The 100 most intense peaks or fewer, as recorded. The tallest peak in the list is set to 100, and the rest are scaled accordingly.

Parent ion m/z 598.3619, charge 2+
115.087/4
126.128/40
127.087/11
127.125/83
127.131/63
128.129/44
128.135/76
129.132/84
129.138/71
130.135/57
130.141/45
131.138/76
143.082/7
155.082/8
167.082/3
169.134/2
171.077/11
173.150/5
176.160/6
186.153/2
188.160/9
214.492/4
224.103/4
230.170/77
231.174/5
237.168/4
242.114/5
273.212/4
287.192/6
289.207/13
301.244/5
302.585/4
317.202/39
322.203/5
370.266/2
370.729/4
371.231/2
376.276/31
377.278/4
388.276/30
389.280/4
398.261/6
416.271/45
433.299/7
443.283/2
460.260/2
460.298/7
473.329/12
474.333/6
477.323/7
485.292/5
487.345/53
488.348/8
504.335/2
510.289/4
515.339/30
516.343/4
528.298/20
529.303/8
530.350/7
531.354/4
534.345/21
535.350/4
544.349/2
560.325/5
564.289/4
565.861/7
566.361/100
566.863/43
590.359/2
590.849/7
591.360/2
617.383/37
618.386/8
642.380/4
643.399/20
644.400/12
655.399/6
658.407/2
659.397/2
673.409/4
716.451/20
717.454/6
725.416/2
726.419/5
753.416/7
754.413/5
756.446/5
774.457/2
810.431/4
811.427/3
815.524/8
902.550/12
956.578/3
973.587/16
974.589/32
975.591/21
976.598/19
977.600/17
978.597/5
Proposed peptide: [+229.1629]-SVVM[+15.9949]GTK[+229.1629] - 99%
Formula: C46[13C]8H96N10[15N]2O15S
Theoretical neutral mass: 1194.7048 Da
Precursor mass error: +3.7 ppm
Bonds covered: 6 of 6
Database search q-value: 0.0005
Protein's organism: Mus musculus
Neutral mass: 1194.709 Da
Order not shown by the fragments: none
Annotation:
566.361 → parent-CH4SO(2+)
129.132 → tag reporter
127.125 → tag reporter
230.170 → whole tag
128.135 → tag reporter
131.138 → tag reporter
129.138 → tag reporter
127.131 → tag reporter
130.135 → tag reporter
487.345 → a3
130.141 → tag reporter
416.271 → b2
128.129 → tag reporter
566.863 → parent-CH4SO(2+) 13C
126.128 → tag reporter
317.202 → b1
617.383 → y4-CH4SO
376.276 → y1
388.276 → a2
515.339 → b3
534.345 → y3
716.451 → y5-CH4SO
289.207 → a1
815.524 → y6-CH4SO
488.348 → a3 13C
618.386 → y4-CH4SO 13C
477.323 → y2
460.298 → y2-NH3
398.261 → b2-H2O
717.454 → y5-CH4SO 13C
655.399 → b5-CH4SO
756.446 → b6-CH4SO
231.174 → whole tag 13C
377.278 → y1 13C
389.280 → a2 13C
516.343 → b3 13C
535.350 → y3 13C

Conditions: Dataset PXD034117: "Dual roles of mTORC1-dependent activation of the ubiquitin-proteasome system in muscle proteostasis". The sample was taken from Mus musculus. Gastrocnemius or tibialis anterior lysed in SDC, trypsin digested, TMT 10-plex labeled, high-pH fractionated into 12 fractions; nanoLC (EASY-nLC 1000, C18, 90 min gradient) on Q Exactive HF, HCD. Experimental condition: material: skeletal muscle. Protein digestion was performed with trypsin. Analysis was carried out on Q Exactive HF.